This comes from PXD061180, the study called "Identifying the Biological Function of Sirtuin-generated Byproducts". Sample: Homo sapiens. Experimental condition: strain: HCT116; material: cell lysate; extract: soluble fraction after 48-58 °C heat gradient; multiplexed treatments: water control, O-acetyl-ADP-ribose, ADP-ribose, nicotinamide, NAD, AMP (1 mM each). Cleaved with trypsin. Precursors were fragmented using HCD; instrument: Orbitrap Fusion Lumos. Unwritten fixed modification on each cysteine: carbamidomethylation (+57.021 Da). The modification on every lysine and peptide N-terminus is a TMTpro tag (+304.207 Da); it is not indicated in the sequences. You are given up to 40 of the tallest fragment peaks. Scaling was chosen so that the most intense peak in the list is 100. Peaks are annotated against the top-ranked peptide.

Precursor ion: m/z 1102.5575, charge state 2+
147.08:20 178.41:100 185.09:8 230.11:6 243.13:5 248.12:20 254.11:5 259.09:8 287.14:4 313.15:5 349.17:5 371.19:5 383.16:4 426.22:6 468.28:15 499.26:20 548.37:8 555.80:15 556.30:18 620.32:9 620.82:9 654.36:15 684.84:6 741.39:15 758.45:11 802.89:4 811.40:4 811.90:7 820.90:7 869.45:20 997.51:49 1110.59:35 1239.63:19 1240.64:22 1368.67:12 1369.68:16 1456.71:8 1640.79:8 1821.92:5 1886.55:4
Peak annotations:
147.08 → y1
248.12 → y2
349.17 → y3
468.28 → b1
654.36 → b2
741.39 → b3
869.45 → b4
997.51 → b5
1110.59 → b6
1239.63 → b7
1368.67 → b8
230.11 → y2-H2O
243.13 → int. IE
259.09 → int. EE
371.19 → int. QIE
1240.64 → b7 isotope
1369.68 → b8 isotope
ID: YWSQQIEESTTVVTTQ
Confidence: 0.99
PTMs: only the fixed ones
Monoisotopic mass: 2203.0969 Da
Precursor error: +1.6 ppm
Intensity explained: 51%
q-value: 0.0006
Taxon: Homo sapiens